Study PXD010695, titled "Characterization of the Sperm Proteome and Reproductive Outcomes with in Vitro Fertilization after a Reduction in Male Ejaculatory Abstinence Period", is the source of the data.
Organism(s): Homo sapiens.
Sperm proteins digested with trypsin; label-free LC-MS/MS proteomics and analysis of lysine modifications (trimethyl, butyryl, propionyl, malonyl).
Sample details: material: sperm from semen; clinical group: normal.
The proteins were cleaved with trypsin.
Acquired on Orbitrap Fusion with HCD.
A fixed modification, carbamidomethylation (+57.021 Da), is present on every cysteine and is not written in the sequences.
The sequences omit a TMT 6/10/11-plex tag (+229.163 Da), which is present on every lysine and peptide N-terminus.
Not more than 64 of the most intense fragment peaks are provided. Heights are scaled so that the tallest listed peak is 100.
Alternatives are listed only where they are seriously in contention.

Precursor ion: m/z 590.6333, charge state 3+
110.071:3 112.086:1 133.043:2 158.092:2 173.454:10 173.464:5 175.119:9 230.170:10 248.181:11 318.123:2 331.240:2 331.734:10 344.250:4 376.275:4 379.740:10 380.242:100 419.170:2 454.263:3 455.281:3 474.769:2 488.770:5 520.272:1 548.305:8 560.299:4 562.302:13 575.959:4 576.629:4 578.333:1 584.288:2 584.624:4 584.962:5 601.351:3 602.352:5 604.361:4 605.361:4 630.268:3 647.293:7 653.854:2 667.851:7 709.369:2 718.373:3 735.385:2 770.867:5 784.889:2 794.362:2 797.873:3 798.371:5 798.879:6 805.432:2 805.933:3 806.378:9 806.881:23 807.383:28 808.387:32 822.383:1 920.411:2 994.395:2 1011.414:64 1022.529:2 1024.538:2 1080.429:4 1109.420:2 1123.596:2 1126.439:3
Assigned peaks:
| m/z | ion |
|---|---|
| 380.242 | b3 2+ |
| 1011.414 | y8 |
| 562.302 | b6 2+ |
| 230.170 | intact tag |
| 175.119 | y1 |
| 647.293 | y5 |
| 667.851 | b8 2+ |
| 584.962 | prec-NH3 3+ |
| 488.770 | b5 2+ |
| 584.624 | prec-H2O 3+ |
| 1126.439 | y9 |
| 630.268 | y5-NH3 |
| 718.373 | b9 2+ |
| 994.395 | y8-NH3 |
| 133.043 | imm. C(cam) |
| 158.092 | y1-NH3 |
| 709.369 | b9-H2O 2+ |
| 1123.596 | b6 |
| 794.362 | y6 |
| 419.170 | y3-NH3 |
| 318.123 | y2-NH3 |
| 1109.420 | y9-NH3 |
| 112.086 | imm. R-NH3 |
Call: GKN(+0.98)GCFPNTCR (99%)
PTMs: deamidation on N3 | Molecular formula: C68[13C]8H122N20[15N]2O22S2 | Calculated mass: 1768.8755 Da | Error: +1.5 ppm | Cleavages seen: 7 of 10 | Protein's organism: Homo sapiens | Observed mass: 1768.878 Da | Stretches of unproven order: G1-K2, G4-C5, P7-N8